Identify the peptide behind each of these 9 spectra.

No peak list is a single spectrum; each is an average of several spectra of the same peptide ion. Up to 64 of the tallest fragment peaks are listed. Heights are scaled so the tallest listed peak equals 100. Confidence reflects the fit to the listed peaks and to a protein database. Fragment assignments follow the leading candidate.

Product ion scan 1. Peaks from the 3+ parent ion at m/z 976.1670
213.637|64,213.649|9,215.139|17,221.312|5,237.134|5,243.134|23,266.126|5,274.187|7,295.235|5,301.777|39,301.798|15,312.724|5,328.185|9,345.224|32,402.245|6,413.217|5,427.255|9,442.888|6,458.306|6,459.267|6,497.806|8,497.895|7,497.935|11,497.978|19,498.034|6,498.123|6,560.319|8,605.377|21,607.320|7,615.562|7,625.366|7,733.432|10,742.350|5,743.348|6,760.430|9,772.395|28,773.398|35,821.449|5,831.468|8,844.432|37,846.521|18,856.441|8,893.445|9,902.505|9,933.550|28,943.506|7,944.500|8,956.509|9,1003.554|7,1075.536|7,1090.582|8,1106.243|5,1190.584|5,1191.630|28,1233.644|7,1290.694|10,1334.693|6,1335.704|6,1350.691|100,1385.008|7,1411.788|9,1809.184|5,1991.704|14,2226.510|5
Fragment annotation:
ion	m/z
y_12+	1191.63
y_13+	1290.69
b_10+	893.45
y_9+	902.51
y_7+	760.43
y_11+	1090.58
y_5+	560.32
y_8+	831.47
y_10+	1003.55
y_3+	402.25
y_4+	459.27
b_2+	237.13
Candidate sequences:
* VHAGGEATAVTQN[+0.9840]TGGALVTSTAATVTGINR	probable
PTMs: deamidation on N13
Molecular formula: C121H204N38O46
Matched intensity: 13%
Backbone bonds with an ion: 12 of 30

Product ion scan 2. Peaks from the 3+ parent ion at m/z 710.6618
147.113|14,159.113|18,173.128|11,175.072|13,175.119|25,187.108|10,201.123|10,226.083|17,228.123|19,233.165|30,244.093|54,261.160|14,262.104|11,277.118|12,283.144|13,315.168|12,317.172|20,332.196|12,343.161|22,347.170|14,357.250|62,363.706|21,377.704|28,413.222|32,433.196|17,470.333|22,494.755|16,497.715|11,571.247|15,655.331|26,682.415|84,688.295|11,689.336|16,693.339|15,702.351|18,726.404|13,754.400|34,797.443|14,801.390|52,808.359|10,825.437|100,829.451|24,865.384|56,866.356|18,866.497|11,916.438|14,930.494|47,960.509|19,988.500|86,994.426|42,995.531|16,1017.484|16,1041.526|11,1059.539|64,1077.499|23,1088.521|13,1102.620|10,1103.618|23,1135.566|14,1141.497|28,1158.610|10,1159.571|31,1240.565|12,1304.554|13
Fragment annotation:
ion	m/z
y_7+	865.38
y_7-CH4SO+	801.39
y_8+	994.43
y_9+	1141.50
y_1+	175.12
y_9-CH4SO+	1077.50
y_7++	433.20
p-CH4SO+++	689.34
y_5+	693.34
y_9++	571.25
y_5++	347.17
y_10+	1304.55
y_5-CH4SO++	315.17
y_10-CH4SO+	1240.57
y_8++	497.72
y_11++	688.30
y_6+	808.36
Candidate sequences:
* TWRPN[+0.9840]VAYFEGDNEM[+15.9949]KR	probable
PTMs: deamidation on N5 and oxidation on M15
Molecular formula: C93H136N26O30S
Matched intensity: 24%
Backbone bonds with an ion: 8 of 16

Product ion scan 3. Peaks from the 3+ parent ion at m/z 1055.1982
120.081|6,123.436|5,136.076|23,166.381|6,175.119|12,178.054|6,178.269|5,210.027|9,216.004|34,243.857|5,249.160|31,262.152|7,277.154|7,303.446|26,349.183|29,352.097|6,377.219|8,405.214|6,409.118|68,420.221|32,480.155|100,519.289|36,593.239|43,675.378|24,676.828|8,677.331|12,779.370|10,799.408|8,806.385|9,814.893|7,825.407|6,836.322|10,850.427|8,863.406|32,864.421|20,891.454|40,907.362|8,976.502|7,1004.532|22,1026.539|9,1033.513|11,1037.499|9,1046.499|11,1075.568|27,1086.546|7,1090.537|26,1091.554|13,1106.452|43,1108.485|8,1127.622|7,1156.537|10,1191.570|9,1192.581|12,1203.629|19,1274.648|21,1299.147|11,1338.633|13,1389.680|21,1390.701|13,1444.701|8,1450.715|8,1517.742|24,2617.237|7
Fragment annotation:
ion	m/z
y_9+	891.45
y_5+	519.29
y_4+	420.22
y_3+	349.18
y_11+	1075.57
y_15+	1517.74
y_7+	675.38
Y immonium	136.08
y_10+	1004.53
y_13+	1274.65
y_14+	1389.68
y_12+	1203.63
y_27++	1390.70
y_1+	175.12
b_14-H2O+	1444.70
y_2+	262.15
int YGAI	405.21
Candidate sequences:
* VLGNTAAEGIRC[+57.0215]YGAIQDAQALSEGVVASSR	probable
PTMs: carbamidomethylation on C12
Molecular formula: C132H219N41O47S
Matched intensity: 33%
Backbone bonds with an ion: 14 of 30

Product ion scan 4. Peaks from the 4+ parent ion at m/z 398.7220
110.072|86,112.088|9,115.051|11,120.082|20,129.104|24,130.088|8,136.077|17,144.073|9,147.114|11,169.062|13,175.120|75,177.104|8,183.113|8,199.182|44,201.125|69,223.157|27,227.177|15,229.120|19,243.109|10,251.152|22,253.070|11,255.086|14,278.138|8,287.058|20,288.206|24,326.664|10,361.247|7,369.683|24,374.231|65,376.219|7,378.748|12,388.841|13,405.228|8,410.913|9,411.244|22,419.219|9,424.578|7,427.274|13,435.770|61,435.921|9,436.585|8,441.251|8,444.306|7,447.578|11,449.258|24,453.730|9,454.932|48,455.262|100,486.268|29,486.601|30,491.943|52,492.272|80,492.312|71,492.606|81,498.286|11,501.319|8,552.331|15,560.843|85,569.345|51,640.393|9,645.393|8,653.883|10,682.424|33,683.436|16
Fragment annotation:
ion	m/z
y_12+++	455.26
H immonium	110.07
y_9++	560.84
y_1+	175.12
y_8++	492.31
a_2+	201.13
y_9+++	374.23
y_7++	435.77
int HL-CO	223.16
int HL	251.15
b_2+	229.12
y_9-NH3++	552.33
y_6++	378.75
int GG	115.05
y_11++	653.88
y_5-NH3+	640.39
R-NH3 immonium	112.09
int LNVN	441.25
y_3+	444.31
Candidate sequences:
* VEGGQ[+0.9840]HLNVNVLRR	probable
* VEGGQHLN[+0.9840]VNVLRR	unlikely
The site of the modification is ambiguous.
PTMs: deamidation on Q5
Molecular formula: C67H114N24O21
Matched intensity: 46%
Backbone bonds with an ion: 8 of 13

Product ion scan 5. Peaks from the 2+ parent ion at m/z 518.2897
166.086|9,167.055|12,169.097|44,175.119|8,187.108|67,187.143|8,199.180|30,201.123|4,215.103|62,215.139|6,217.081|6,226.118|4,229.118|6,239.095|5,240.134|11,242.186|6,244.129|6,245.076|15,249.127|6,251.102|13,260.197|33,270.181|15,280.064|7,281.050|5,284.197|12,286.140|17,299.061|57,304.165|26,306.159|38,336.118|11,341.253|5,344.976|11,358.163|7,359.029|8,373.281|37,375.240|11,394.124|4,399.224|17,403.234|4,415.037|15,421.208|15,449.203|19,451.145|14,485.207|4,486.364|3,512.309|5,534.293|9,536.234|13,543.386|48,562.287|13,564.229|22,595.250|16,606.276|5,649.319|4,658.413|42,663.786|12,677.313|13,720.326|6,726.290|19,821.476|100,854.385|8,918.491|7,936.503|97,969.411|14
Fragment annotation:
ion	m/z
y_7+	821.48
y_8+	936.50
a_2+	187.11
b_2+	215.10
y_5+	543.39
y_6+	658.41
y_3+	373.28
y_2+	260.20
int YDGI	449.20
int DGII	399.22
int DGI	286.14
int DYDG	451.15
int GII	284.20
int YDG	336.12
y_8-H2O+	918.49
y_2-H2O+	242.19
int DYD	394.12
y_4+	486.36
Candidate sequences:
* VDYDGIILK	confident
PTMs: none
Molecular formula: C48H78N10O15
Matched intensity: 51%
Backbone bonds with an ion: 7 of 8

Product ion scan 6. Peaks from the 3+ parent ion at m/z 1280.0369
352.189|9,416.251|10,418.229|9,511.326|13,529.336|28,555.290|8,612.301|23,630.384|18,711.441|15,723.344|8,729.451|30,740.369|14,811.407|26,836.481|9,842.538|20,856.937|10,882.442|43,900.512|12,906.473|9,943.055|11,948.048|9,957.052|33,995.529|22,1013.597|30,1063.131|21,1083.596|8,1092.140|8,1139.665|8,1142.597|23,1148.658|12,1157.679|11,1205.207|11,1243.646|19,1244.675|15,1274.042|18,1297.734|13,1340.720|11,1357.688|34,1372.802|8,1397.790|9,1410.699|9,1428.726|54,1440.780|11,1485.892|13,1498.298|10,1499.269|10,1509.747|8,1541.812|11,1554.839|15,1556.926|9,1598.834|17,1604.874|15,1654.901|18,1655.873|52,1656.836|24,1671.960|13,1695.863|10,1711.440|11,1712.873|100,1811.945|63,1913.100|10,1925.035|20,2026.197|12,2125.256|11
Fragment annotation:
ion	m/z
y_9+	882.44
b_18++	957.05
b_19++	1013.60
b_7+	729.45
b_5+	529.34
y_8+	811.41
y_17+	1656.84
y_11+	1142.60
y_10+	995.53
b_20++	1063.13
b_8+	842.54
y_12+	1243.65
b_6+	630.38
p-H2O+++	1274.04
b_7-H2O+	711.44
y_32++	1604.87
y_7+	740.37
b_14+	1485.89
b_16+	1671.96
b_5-H2O+	511.33
b_17++	900.51
b_19+	2026.20
b_23++	1148.66
b_11+	1157.68
b_20+	2125.26
b_24++	1205.21
y_18-H2O+	1695.86
b_4+	416.25
b_18+	1913.10
y_4+	418.23
b_15+	1556.93
b_18-H2O++	948.05
b_16++	836.48
b_11-H2O+	1139.67
b_13+	1372.80
y_5+	555.29
y_7-NH3+	723.34
Candidate sequences:
* VSTKLTVLDSLSKIADQLIVGGGIAN[+0.9840]TFIAAQGHDVGK	confident
PTMs: deamidation on N26
Molecular formula: C170H285N45O55
Matched intensity: 52%
Backbone bonds with an ion: 25 of 37

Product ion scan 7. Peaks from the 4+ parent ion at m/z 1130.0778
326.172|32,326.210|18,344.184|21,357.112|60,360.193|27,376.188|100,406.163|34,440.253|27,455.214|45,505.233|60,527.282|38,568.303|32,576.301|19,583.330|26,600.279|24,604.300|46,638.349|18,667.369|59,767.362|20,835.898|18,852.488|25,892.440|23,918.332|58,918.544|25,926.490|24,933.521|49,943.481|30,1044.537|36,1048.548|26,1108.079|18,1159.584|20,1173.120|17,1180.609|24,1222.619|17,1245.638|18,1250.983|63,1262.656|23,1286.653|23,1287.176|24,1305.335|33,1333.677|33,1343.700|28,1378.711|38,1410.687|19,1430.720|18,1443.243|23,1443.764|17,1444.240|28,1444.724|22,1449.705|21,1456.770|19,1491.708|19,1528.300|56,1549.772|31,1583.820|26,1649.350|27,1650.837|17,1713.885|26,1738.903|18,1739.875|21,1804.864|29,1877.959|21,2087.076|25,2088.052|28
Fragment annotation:
ion	m/z
b_3+	376.19
y_34+++	1250.98
b_4+	505.23
y_28++	1528.30
y_8+	933.52
b_5+	604.30
int PEVE	455.21
y_25++	1378.71
int EFE	406.16
y_35+++	1305.34
y_12+	1333.68
int PEVEL	568.30
int PEV	326.17
y_14+	1549.77
y_19+ isotope	2088.05
int VYP	360.19
y_9+	1048.55
b_28-H2O++	1583.82
y_19+	2087.08
y_23++ isotope	1287.18
y_23++	1286.65
y_26++	1443.24
y_11+	1262.66
b_12-H2O+	1444.72
b_6+	767.36
a_5+	576.30
y_20++	1108.08
y_11-NH3+	1245.64
y_13-H2O+	1430.72
y_26++ isotope	1443.76
Candidate sequences:
* VEFEVYPEVELQGLEAIEVEKPIVEVTDADVDGMLDTLRK	probable
PTMs: none
Molecular formula: C201H322N46O69S
Matched intensity: 53%
Backbone bonds with an ion: 15 of 39

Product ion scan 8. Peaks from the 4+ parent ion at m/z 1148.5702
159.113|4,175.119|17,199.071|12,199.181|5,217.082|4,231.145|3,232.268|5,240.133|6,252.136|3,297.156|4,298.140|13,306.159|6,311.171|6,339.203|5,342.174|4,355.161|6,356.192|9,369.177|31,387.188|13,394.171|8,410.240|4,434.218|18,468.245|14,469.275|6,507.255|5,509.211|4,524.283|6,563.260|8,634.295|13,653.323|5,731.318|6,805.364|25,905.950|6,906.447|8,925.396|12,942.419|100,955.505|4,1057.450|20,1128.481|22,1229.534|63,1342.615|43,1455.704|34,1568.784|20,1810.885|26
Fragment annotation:
ion	m/z
y_8+	942.42
y_11+	1229.53
y_12+	1342.62
y_13+	1455.70
y_17+	1810.89
y_7+	805.36
y_10+	1128.48
y_9+	1057.45
y_14+	1568.78
y_3+	434.22
y_1+	175.12
int AVES	387.19
y_5+	634.30
int ES-H2O	199.07
y_8-NH3+	925.40
int GGQL	356.19
y_17++ isotope	906.45
y_4+	563.26
y_2+	306.16
y_17++	905.95
y_6-NH3+	731.32
int VGGQ	342.17
int ES	217.08
Candidate sequences:
* VM[+15.9949]EAAVKAVEALDHC[+57.0215]VEEVAKAVESVGGQLLITADHGNAEQMR	probable
PTMs: oxidation on M2 and carbamidomethylation on C15
Molecular formula: C193H320N56O67S3
Matched intensity: 77%
Backbone bonds with an ion: 14 of 42

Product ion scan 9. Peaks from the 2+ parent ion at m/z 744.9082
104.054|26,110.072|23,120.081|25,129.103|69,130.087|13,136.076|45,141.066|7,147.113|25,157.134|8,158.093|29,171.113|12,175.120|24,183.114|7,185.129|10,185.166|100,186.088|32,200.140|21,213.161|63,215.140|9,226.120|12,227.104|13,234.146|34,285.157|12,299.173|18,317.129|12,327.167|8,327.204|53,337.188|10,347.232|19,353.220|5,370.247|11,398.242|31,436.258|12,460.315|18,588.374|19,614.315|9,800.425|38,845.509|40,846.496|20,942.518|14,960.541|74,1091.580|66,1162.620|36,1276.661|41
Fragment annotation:
ion	m/z
a_2+	185.17
y_9+	960.54
y_1-H2O+	129.10
y_10+	1091.58
b_2+	213.16
b_3+	327.20
y_12+	1276.66
y_8+	845.51
y_11+	1162.62
y_2+	234.15
int NA	186.09
b_4+	398.24
int NA-CO	158.09
M immonium	104.05
y_1+	147.11
y_5+	588.37
y_3+	347.23
int LNA	299.17
y_4+	460.32
y_1-NH3+	130.09
int NAM	317.13
int GVQ	285.16
a_4+	370.25
Candidate sequences:
* VLNAMDTGVQLLSK	confident
PTMs: none
Molecular formula: C64H113N17O21S
Matched intensity: 72%
Backbone bonds with an ion: 10 of 13

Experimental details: In terms of species, the sample is from Escherichia coli. Fragmentation was done with HCD.